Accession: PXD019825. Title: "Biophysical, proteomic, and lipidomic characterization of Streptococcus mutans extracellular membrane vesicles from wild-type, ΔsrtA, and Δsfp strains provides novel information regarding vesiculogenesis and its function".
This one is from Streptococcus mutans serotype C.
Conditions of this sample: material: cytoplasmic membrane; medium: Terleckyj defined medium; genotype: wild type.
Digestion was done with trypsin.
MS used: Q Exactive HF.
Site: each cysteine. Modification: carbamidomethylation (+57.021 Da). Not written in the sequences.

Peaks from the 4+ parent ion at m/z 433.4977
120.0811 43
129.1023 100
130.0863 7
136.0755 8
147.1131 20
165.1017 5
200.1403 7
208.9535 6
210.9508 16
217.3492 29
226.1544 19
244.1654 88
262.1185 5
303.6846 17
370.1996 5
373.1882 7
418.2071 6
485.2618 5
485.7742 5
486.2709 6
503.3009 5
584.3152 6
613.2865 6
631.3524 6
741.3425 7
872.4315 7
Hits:
1) IKFNIEQVQHHIPK [toss-up]
Neutral mass: 1729.962 Da
Interpreted peaks:
| m/z | ion |
|---|---|
| 120.0811 | imm(F) |
| 129.1023 | y1-H2O |
| 130.0863 | y1-NH3 |
| 147.1131 | y1 |
| 226.1544 | y2-H2O |
| 244.1654 | y2 |
| 485.2618 | y8-NH3++ |
| 486.2709 | b4-NH3 |
| 503.3009 | b4 |